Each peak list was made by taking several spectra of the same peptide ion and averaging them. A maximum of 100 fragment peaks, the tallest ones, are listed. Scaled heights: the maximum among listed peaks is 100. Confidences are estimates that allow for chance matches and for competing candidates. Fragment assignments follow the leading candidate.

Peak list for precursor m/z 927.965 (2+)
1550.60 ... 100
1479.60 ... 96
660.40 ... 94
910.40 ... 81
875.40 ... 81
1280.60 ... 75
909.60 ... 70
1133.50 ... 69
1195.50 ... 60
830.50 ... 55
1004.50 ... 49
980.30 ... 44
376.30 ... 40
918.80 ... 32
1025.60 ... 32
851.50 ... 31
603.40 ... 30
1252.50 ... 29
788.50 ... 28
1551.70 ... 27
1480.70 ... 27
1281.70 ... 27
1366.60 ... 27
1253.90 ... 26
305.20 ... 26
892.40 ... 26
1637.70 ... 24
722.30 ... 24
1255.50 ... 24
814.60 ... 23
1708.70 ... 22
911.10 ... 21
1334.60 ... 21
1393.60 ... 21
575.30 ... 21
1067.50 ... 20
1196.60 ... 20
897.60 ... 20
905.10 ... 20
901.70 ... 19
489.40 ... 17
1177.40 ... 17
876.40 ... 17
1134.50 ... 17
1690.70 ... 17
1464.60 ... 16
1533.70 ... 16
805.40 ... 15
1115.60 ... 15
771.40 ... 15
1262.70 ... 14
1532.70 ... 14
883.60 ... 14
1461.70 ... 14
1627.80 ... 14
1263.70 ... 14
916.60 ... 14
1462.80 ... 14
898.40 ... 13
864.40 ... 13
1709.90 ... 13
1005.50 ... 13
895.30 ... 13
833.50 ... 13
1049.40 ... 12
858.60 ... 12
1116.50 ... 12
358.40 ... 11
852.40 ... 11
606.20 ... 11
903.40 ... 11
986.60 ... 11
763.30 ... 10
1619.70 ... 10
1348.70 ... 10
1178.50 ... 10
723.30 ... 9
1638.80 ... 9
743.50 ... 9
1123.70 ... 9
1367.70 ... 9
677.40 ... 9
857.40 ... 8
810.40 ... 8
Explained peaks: y3 +SAK (305.20), y4 +A (376.30), y5 +I (489.40), y6 +N (603.40), y7 +G (660.40), y8 +Q (788.50), y9 +S (875.40), y10 +E (1004.50), y11 +E (1133.50), y12 +F (1280.60), y13 +L (1393.60), y14 +A (1464.60), y15 +Y (1627.80), y15++ (814.60), b5 (575.30), b6 +F (722.30), b7 +E (851.50), b8 +E (980.30), b9 +S (1067.50), b10 +Q (1195.50), b11 +G (1252.50), b12 +N (1366.60), b13 +I (1479.60), b14 +A (1550.60), b15 +S (1637.70), b16 +A (1708.70), y8-NH3 (771.40), y9-H2O (857.40), y11-H2O (1115.60), b7-H2O (833.50), b9-H2O (1049.40), b10-H2O (1177.40), b12-H2O (1348.70), b13-H2O (1461.70), b14-H2O (1532.70), b14-NH3 (1533.70), b15-H2O (1619.70), b15-H2O++ (810.40), b16-H2O (1690.70), prec-H2O++ (918.80), b6 isotope (723.30), b7 isotope (852.40), y9 isotope (876.40), y10 isotope (1005.50), y11-H2O isotope (1116.50), y11 isotope (1134.50), b10 isotope (1196.60), y12 isotope (1281.70), b12 isotope (1367.70), b13-H2O isotope (1462.80), b13 isotope (1480.70), b14 isotope (1551.70), b15 isotope (1638.80)
Matches: {"VQYALFEESQGNIASAK": "99%"}
Modifications: none | Molecular formula: C82H127N21O28 | Calculated monoisotopic mass: 1853.9159 Da | Protein's organism: Schizosaccharomyces pombe

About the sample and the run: Taxonomy: Schizosaccharomyces pombe. Dissociation method: CID. Fragment tolerance: 0.5 m/z.